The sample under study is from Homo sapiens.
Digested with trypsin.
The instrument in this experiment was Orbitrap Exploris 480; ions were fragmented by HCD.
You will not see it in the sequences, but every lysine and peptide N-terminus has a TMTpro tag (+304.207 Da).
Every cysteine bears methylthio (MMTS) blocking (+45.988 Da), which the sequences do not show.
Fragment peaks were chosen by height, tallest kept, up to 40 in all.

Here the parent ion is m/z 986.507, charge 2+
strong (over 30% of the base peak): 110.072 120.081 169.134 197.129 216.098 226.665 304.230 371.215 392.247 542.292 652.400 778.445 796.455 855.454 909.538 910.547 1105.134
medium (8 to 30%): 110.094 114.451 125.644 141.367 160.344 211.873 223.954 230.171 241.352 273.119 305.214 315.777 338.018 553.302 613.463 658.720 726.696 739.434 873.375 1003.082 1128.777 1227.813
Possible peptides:
- SIFSGIGSTAEPVSQST [0.75]
Observed mass: 1970.999 Da
Peak annotations:
m/z 392.247: b1
m/z 652.400: b3
m/z 739.434: b4
m/z 796.455: b5
m/z 909.538: b6
m/z 778.445: b5-18
m/z 120.081: imm(F)
m/z 305.214: intact tag
m/z 910.547: b6 isotope